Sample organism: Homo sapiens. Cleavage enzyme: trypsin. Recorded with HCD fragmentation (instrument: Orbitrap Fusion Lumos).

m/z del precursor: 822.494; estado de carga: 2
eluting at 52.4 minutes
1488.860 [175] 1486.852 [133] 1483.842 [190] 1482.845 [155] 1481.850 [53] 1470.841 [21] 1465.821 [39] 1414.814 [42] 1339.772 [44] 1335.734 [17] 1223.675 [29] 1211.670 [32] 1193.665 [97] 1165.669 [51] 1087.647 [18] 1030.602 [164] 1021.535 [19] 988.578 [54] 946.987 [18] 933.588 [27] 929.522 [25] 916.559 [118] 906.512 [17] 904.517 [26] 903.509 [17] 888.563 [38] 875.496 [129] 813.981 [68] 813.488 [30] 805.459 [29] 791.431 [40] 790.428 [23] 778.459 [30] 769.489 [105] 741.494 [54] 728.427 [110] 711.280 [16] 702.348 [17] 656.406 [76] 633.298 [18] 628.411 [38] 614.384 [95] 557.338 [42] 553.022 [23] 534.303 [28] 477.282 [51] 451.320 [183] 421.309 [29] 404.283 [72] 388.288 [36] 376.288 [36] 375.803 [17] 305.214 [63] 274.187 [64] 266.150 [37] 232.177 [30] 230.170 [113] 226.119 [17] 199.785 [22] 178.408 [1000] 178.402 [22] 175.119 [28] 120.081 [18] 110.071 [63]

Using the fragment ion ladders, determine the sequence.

Charge 2+ and m/z 822.494 put the neutral mass of the precursor at 1642.973 Da.

With water plus a proton (19.018) as the starting point, the y ladder from the C-terminus reads:
y1 451.320: +432.302 = K(+304.21)
y2 614.384: +163.064 = Y
y3 728.427: +114.043 = N
y4 875.496: +147.069 = F
y5 988.578: +113.082 = L/I
y6 1087.647: +99.069 = V
Gap from the last y ion to MH+: 556.33 = residues not identified by this step

Stepping through the b ions from the N-terminus, beginning from a proton (1.007):
b1 404.283: +403.276 = V with the terminal +304.21
b2 557.338: +153.055 = H(+15.99)
b3 656.406: +99.068 = V
b4 769.489: +113.083 = L/I
b5 916.559: +147.070 = F
b6 1030.602: +114.043 = N
b7 1193.665: +163.063 = Y
Subtract the last b ion from the whole peptide (MH+, less water): 432.31 = K(+304.21)

(+304.21)-VH(+15.99)VIFNYK(+304.21) matches; calculated mass 1642.969 Da. The mass differences alone cannot distinguish L from I.

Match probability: 90%
Explained peaks: y1 451.32, b6 1030.60, y4 875.50, b5 916.56, y3 728.43, b4 769.49, b7 1193.67, y2 614.38, b3 656.41, b1 404.28, parent-NH3 2+ 813.98, H immonium 110.07, cleaved tag 305.21, y5 988.58, a4 741.49, a7 1165.67, b2 557.34, a3 628.41, a5 888.56, a1 376.29, parent-H2O 2+ 813.49, y7-NH3 1223.68, F immonium 120.08, y6 1087.65